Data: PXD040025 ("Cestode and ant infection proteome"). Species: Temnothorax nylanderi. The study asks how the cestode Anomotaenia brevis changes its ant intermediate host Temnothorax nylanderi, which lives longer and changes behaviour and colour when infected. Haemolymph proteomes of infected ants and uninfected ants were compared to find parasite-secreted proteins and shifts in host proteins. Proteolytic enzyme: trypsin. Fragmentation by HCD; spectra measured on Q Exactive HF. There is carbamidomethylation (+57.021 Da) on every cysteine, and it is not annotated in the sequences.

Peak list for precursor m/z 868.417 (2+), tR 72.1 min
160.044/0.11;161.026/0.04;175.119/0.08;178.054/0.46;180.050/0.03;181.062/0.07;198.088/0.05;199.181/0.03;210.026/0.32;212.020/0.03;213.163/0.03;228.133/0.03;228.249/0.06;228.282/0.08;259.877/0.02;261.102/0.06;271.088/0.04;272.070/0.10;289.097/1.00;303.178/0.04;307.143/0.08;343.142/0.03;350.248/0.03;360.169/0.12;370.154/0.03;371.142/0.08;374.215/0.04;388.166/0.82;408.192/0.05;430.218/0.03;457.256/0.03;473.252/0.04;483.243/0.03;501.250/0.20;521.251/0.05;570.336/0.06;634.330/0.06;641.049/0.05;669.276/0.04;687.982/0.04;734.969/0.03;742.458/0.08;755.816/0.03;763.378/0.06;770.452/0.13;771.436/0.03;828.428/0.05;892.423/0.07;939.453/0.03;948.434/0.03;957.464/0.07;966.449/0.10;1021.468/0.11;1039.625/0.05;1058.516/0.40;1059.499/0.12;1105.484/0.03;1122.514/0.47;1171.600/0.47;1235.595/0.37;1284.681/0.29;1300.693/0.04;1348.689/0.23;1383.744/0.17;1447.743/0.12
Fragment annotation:
  175.119 y1
  303.178 y2
  374.215 y3
  521.251 y4
  634.330 y5
  763.378 y6
  892.423 y7
  1021.468 y8
  1122.514 y9
  1235.595 y10
  1348.689 y11
  1447.743 y12
  289.097 b2
  388.166 b3
  501.250 b4
  457.256 y4-CH4SO
  570.336 y5-CH4SO
  828.428 y7-CH4SO
  957.464 y8-CH4SO
  1058.516 y9-CH4SO
  1105.484 y9-NH3
  1171.600 y10-CH4SO
  1284.681 y11-CH4SO
  1383.744 y12-CH4SO
  271.088 b2-H2O
  272.070 b2-NH3
  370.154 b3-H2O
  371.142 b3-NH3
  483.243 b4-H2O
  261.102 a2
  360.169 a3
  473.252 a4
  228.133 int. QV
Likeliest peptide: CQVIITEEELM[Oxidation]AQR
Posterior probability: 0.90
Modified residues: oxidation on M11 | Molecular formula: C71H122N20O26S2 | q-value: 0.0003 | Observed mass: 1734.819 Da | Order not shown by the fragments: C1-Q2